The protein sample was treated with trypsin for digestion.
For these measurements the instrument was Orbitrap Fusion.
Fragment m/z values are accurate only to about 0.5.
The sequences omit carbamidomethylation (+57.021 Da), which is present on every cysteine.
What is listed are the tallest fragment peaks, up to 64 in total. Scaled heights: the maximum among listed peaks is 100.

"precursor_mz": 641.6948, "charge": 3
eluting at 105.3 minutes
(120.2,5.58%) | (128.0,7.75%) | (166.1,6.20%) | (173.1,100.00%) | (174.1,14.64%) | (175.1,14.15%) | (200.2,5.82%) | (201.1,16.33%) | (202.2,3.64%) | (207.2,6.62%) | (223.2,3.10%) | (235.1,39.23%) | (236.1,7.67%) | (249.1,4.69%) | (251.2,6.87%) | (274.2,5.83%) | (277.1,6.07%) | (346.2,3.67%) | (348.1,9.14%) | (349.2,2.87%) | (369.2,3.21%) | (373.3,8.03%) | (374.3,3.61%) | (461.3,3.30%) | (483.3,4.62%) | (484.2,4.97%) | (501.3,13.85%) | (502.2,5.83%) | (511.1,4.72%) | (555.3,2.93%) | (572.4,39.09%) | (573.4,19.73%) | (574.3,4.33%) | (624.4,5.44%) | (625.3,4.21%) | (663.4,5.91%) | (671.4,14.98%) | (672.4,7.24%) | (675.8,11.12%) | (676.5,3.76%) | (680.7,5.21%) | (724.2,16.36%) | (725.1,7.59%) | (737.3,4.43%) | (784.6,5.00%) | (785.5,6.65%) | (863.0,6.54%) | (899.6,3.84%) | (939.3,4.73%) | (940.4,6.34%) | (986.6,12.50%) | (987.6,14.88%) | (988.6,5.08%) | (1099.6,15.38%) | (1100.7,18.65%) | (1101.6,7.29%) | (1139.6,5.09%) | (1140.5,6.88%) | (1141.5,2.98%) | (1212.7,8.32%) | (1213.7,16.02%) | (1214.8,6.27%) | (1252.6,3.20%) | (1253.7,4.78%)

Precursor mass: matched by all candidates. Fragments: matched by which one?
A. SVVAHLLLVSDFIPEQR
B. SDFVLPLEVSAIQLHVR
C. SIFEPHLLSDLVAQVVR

Option C. Matched b and y ion counts: 1 for A, 2 for B and 20 for C.

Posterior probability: 99%
Marked peaks:
- 175.1: y1
- 274.2: y2
- 373.3: y3
- 501.3: y4
- 251.2: y4++
- 572.4: y5
- 671.4: y6
- 784.6: y7
- 899.6: y8
- 986.6: y9
- 1099.6: y10
- 1212.7: y11
- 675.8: y12++
- 724.2: y13++
- 201.1: b2
- 348.1: b3
- 1139.6: b10
- 1252.6: b11
- 676.5: b12++
- 555.3: y5-NH3
- 173.1: a2
- 502.2: y4 M+1
- 573.4: y5 M+1
- 672.4: y6 M+1